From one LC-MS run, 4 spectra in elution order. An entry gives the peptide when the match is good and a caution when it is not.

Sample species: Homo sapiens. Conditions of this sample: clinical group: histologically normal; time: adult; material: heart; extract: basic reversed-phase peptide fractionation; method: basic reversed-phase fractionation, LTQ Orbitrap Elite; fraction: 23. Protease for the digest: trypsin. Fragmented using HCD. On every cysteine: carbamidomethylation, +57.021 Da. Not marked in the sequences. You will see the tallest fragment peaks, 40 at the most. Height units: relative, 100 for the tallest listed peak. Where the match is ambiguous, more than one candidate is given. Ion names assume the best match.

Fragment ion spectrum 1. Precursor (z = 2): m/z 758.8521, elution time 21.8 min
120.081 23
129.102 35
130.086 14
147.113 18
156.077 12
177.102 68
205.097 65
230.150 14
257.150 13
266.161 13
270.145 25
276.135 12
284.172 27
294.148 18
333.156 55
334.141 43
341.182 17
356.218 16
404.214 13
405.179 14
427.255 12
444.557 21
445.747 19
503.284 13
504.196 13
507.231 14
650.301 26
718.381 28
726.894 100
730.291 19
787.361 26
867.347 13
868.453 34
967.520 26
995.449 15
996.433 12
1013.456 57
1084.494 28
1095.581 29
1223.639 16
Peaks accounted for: y1+ +K = 147.113, y2+ +H = 284.172, y5+ +HND = 650.301, y6+ +H = 787.361, y8+ +PE = 1013.456, y8++ = 507.231, y9+ +A = 1084.494, b2+ +GF = 205.097, b3+ +Q[Deamidated] = 334.141, y1-H2O+ = 129.102, y1-NH3+ = 130.086, y2-H2O+ = 266.161, y8-H2O+ = 995.449, y8-NH3+ = 996.433, a2+ = 177.102, HHND internal = 504.196, PEHHND internal = 730.291, imm F = 120.081
Matches:
#1 GFQ[Deamidated]VAPEHHNDHK 85%
#2 GFQVAPEHHNDHK at M+1 15%
A deamidated peptide is hard to tell from a heavier isotope of the unmodified one.
Elemental formula: C66H93N21O21
Monoisotopic mass: 1515.6855 Da
Backbone bonds with an ion: 8 of 12
Source protein: Cytoplasmic aconitate hydratase (ACO1, P21399)
Location: 401-413
Neutral mass: 1515.690 Da

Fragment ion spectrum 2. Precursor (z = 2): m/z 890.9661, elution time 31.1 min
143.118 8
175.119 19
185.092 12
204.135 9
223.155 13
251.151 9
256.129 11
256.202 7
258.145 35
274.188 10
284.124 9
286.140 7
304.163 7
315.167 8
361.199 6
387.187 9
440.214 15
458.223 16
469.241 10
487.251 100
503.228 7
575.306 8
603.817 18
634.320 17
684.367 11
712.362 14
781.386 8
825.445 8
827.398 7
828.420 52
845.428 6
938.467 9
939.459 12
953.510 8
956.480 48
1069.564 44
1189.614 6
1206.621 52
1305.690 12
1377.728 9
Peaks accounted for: y1+ +R = 175.119, y2+ +V = 274.188, y7+ = 828.420, y8+ +Q = 956.480, y9+ +I = 1069.564, y10+ +H = 1206.621, y10++ = 603.817, y11+ +V = 1305.690, b6+ = 575.306, b7+ +H = 712.362, b8+ +I = 825.445, b9+ +Q = 953.510, y8-H2O+ = 938.467, y8-NH3+ = 939.459, b2-H2O+ = 185.092, b3-H2O+ = 286.140, b4-H2O+ = 387.187, b5-H2O+ = 458.223, a7+ = 684.367, HI-CO internal = 223.155, HI internal = 251.151
Matches:
#1 TTTTAVHIQPAQEQ[Deamidated]VR 50%
#2 TTTTAVHIQPAQ[Deamidated]EQVR 35%
The fragments leave the site open.
Source protein: Titin (TTN, Q8WZ42)
Location: 453-468
Neutral mass: 1779.918 Da

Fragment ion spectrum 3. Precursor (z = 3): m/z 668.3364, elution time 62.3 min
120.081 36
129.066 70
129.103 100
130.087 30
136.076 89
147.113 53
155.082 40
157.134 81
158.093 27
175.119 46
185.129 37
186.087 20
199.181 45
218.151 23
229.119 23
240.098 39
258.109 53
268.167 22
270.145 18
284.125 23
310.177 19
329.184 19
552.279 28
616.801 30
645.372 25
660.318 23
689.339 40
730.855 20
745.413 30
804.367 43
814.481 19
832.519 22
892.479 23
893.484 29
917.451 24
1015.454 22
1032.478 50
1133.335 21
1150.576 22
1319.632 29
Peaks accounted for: y1+ +K = 147.113, y2+ +Y = 310.177, y4+ +NQ = 552.279, y5+ +H = 689.339, y6+ +D = 804.367, y7+ +I = 917.451, y8+ +D = 1032.478, y10++ +SL = 616.801, y11+ +S = 1319.632, y11++ = 660.318, y1-H2O+ = 129.103, y1-NH3+ = 130.087, y8-NH3+ = 1015.454, imm Y = 136.076
Matches:
#1 [Acetyl]-GTEKLLSSLDIDHNQYK 99%
Elemental formula: C87H139N23O31
Monoisotopic mass: 2002.0007 Da
Backbone bonds with an ion: 9 of 16
Source protein: Myosin-6 (MYH6, P13533)
Location: 743-759
Neutral mass: 2001.987 Da

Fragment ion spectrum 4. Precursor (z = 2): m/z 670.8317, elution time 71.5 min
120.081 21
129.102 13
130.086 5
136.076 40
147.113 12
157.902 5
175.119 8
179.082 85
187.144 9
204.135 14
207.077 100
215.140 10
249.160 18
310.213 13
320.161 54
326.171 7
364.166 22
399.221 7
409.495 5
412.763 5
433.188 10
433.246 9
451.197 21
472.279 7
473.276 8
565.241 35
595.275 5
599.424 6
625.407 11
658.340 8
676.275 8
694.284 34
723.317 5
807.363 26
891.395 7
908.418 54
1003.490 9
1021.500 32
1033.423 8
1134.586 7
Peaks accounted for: y1+ +K = 147.113, y2+ +G = 204.135, y3+ +C = 364.166, y4+ +S = 451.197, y5+ +N = 565.241, y6+ +E = 694.284, y7+ +L = 807.363, y8+ +T = 908.418, y9+ +L = 1021.500, y10+ +I = 1134.586, b1+ +[Carbamyl]-Y = 207.077, b2+ +I = 320.161, b3+ +L = 433.246, y1-H2O+ = 129.102, y1-NH3+ = 130.086, y4-H2O+ = 433.188, y6-H2O+ = 676.275, y8-NH3+ = 891.395, y9-H2O+ = 1003.490, a1+ = 179.082, LT-CO internal = 187.144, LT internal = 215.140, imm Y = 136.076
Matches:
#1 [Carbamyl]-YILTLENSCGK 99%
Elemental formula: C57H93N15O20S
Monoisotopic mass: 1339.6442 Da
Backbone bonds with an ion: 10 of 10
Source protein: Titin (TTN, Q8WZ42)
Location: 20691-20701
Neutral mass: 1339.649 Da